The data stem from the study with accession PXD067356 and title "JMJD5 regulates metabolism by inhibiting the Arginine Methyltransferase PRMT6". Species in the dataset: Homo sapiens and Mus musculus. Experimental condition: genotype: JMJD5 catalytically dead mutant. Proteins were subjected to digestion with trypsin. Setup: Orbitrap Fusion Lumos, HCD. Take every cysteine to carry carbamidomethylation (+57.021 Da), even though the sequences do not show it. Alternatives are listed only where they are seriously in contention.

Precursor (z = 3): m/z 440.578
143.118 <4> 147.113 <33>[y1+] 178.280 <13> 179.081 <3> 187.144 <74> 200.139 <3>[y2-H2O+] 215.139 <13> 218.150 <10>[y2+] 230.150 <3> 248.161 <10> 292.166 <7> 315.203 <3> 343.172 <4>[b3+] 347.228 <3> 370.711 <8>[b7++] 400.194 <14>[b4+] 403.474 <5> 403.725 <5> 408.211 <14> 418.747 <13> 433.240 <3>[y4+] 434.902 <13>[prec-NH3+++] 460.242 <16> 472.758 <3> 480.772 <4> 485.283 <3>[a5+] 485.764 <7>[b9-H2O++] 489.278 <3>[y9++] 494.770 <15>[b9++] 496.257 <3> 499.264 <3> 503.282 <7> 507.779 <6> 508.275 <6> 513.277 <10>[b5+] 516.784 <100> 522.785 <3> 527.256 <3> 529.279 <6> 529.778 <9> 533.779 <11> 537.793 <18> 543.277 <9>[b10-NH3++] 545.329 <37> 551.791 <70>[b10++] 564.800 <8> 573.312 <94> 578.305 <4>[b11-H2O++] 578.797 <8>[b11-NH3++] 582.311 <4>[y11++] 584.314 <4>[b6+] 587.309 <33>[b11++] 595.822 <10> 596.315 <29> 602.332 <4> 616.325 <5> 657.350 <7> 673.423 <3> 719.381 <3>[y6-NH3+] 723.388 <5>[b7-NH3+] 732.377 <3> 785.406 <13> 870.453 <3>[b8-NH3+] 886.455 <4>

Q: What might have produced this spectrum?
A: RGEGLARFTNAK - high

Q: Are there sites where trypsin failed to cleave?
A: Yes, 2; the enzyme did not cut after R1 and R7.

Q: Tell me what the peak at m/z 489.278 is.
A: At m/z 489.278 the ion is y9++, which denotes the last 9 residues (GLARFTNAK), charge 2+.

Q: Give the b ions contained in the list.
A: b3, b4, b5, b6, b7, b9, b10 and b11.